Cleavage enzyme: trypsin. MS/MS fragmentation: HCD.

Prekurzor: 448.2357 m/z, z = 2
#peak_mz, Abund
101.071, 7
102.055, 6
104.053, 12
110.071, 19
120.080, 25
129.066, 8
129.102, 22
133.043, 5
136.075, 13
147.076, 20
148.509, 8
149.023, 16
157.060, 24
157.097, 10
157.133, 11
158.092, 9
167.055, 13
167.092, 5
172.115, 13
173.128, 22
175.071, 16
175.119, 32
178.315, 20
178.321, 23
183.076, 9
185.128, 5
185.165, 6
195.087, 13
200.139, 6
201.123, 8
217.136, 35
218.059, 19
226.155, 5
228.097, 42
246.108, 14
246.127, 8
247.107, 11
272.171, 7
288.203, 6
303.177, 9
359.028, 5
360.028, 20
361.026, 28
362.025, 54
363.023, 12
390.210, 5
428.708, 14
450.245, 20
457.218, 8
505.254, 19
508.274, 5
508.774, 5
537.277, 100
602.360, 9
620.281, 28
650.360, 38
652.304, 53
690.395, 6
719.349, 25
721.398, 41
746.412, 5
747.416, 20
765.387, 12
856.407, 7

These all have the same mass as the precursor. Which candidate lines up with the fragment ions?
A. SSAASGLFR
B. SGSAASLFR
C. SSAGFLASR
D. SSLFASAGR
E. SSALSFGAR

Candidate E.

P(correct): 0.99
Explained peaks: 175.119 -> y1 | 303.177 -> y3 | 450.245 -> y4 | 537.277 -> y5 | 650.360 -> y6 | 721.398 -> y7 | 175.071 -> b2 | 246.108 -> b3 | 158.092 -> y1-17 | 157.060 -> b2-18 | 228.097 -> b3-18 | 147.076 -> a2 | 120.080 -> F immonium
Another precursor seems to contribute: VGC[Carbamidomethyl]IGHVDAAGMR, charge 3, m/z 448.22; its peaks: 157.097 -> b2 | 505.254 -> y5 | 620.281 -> y6 | 719.349 -> y7 | 856.407 -> y8